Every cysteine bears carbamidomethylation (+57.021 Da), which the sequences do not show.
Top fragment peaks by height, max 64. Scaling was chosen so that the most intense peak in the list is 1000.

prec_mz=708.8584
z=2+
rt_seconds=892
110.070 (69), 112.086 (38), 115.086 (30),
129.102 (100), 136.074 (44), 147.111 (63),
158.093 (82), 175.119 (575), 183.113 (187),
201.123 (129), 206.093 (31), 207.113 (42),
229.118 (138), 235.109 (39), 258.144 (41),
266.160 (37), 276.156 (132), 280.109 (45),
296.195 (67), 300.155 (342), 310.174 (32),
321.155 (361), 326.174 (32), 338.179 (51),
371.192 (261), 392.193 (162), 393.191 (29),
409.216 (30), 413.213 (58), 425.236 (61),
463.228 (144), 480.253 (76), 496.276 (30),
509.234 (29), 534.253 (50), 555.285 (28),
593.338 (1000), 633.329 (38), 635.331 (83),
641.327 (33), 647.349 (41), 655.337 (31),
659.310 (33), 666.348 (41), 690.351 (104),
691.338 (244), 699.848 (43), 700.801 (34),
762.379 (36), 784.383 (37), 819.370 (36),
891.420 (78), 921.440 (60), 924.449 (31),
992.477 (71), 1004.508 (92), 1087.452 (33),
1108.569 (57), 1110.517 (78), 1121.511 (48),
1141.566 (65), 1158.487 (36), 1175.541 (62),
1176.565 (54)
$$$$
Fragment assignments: 276.156 -> y2 +KE, 413.213 -> y3 +H, 655.337 -> y5 +EI, 784.383 -> y6 +E, 921.440 -> y7 +H, 992.477 -> y8 +A, 1121.511 -> y9 +E, 183.113 -> b2 +(+26.02)-VG, 296.195 -> b3 +L, 425.236 -> b4 +E, 496.276 -> b5 +A, 633.329 -> b6 +H, 762.379 -> b7 +E, 891.420 -> b8 +E, 1004.508 -> b9 +I, 1141.566 -> b10 +H, 635.331 -> b11++ +K, 258.144 -> y2-H2O, 699.848 -> p-H2O++, 300.155 -> internal GLE, 371.192 -> internal GLEA, 509.234 -> internal HEEI, 110.070 -> imm(H)
Hits:
* (+26.02)-VGLEAHEEIHKE (likely, 80%)
* something unlisted (unlikely, 20%)
Measured neutral mass: 1415.702 Da

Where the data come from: Origin (species): Bos taurus. Sample conditions: strain: Holstein; material: rumen epithelium. Protease for the digest: trypsin. The peptide ions were fragmented by HCD; the mass spectrometer was Q Exactive HF.